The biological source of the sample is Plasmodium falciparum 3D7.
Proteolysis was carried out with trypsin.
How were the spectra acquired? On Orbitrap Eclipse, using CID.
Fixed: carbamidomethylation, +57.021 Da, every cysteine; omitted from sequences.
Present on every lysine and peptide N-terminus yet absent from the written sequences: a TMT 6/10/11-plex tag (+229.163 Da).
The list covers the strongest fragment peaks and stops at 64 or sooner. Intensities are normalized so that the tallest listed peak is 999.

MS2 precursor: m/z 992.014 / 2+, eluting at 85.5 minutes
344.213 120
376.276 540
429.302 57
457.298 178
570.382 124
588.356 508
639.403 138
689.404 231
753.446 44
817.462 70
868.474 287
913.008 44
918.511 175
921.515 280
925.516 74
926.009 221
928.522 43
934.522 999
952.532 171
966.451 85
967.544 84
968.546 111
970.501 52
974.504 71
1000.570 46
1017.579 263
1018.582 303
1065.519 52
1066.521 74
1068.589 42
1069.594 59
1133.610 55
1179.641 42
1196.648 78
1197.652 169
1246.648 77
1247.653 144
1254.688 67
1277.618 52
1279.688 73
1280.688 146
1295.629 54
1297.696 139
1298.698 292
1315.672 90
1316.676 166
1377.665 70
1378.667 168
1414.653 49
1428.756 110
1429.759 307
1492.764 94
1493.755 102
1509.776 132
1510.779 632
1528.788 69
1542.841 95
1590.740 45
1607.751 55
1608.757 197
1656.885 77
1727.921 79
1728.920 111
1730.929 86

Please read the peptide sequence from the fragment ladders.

For precursor m/z 992.014 and charge 2+: neutral mass 1982.013 Da.

The y ions, taken from the C-terminus, build up from water plus a proton (19.018):
y1 376.276: +357.258 = K(+229.16)
y3 588.356: +212.080 = tentatively D + P, order unknown
y4 689.404: +101.048 = T
y5 817.462: +128.058 = Q
y6 918.511: +101.049 = T
y7 1017.579: +99.068 = V
y9 1246.648: +229.069 = tentatively D + N, order unknown
From the last y ion to the whole peptide (MH+): 736.37 = a gap, not read here

b ions in order from the N-terminus, measured from a proton (1.007):
b1 344.213: +343.206 = N with the terminal +229.16
b2 457.298: +113.085 = L/I
b3 570.382: +113.084 = L/I
b? 966.451: +396.069 = a gap, not read here
b? 1065.519: +99.068 = V
b? 1607.751: +542.232 = a gap, not read here
From the final b ion to the whole peptide (MH+ minus water): 357.26 = K(+229.16)

Across the two ladders, b 570.382 to the complement of y 1246.648: 167.00 = S(+79.97)

Putting the steps together: NLLS(+79.97){229.069}VTQT{212.080}K. This is not a full sequence. L = Leu or Ile.

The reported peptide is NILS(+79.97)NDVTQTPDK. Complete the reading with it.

- ND: calculated 229.070, observed 229.069
- PD: calculated 212.080, observed 212.080
The peptide's calculated mass is 1982.013 Da.

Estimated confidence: 99%
Explained peaks: [(376.276, "y1"), (588.356, "y3"), (1018.582, "y7 isotope"), (868.474, "b6-H3PO4"), (1017.579, "y7"), (689.404, "y4"), (457.298, "b2"), (918.511, "y6"), (1297.696, "b10-H3PO4"), (639.403, "b4-H3PO4"), (1509.776, "b12-H3PO4"), (570.382, "b3"), (344.213, "b1"), (1428.756, "y11-H3PO4"), (1315.672, "y10-H3PO4"), (966.451, "b6"), (967.544, "b7-H3PO4"), (1196.648, "b9-H3PO4"), (1246.648, "y9"), (1377.665, "b10-H2O"), (817.462, "y5"), (429.302, "a2"), (1607.751, "b12"), (1065.519, "b7"), (1590.740, "b12-NH3"), (753.446, "b5-H3PO4"), (1068.589, "b8-H3PO4")]